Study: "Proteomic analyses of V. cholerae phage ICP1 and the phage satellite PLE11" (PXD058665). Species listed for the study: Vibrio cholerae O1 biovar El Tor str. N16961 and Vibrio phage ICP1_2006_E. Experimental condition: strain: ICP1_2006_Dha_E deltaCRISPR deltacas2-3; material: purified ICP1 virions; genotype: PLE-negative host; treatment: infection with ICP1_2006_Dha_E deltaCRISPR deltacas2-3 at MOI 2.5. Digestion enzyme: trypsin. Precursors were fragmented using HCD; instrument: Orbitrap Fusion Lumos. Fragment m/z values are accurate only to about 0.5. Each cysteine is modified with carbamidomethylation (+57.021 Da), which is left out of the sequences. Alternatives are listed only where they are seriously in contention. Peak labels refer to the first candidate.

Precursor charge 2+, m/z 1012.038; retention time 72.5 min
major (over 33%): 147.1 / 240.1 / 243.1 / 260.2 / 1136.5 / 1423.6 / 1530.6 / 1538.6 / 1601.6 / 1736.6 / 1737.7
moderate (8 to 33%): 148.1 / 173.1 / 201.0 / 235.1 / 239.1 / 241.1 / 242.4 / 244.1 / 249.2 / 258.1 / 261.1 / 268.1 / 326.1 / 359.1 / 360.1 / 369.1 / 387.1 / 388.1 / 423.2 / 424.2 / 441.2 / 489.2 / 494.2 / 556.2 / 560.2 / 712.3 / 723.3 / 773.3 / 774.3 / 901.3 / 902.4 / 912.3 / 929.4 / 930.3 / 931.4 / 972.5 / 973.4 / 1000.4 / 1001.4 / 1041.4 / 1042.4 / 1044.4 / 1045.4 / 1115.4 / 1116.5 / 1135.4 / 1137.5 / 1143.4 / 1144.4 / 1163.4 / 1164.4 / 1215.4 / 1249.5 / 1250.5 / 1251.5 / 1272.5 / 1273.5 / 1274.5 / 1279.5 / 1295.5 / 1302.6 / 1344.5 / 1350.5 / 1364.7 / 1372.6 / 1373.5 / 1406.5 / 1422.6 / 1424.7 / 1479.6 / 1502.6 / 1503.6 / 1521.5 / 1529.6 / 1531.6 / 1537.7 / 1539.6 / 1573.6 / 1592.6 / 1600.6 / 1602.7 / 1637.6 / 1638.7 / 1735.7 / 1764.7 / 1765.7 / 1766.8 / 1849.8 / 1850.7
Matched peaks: 147.1 is y1, 260.2 is y2, 423.2 is y3, 494.2 is y4, 1422.6 is y12, 1537.7 is y13, 258.1 is b3, 387.1 is b4, 1041.4 is b10, 1529.6 is b14, 1600.6 is b15, 243.1 is y2-NH3, 240.1 is b3-H2O, 369.1 is b4-H2O, 359.1 is a4, 1042.4 is b10 13C
Interpretation: GSIEVDGVQRPYVEAYIK - very high
Elemental formula: C91H143N23O29
Calculated monoisotopic mass: 2022.0422 Da
Cleavages seen: 9 of 17
From protein: Uncharacterized protein ORF85 (ORF85, F1D1A7)
Residues: 184-201
Measured neutral mass: 2022.061 Da
Order not fixed by the main ion series: G1-I3, G7-R10, P11-E14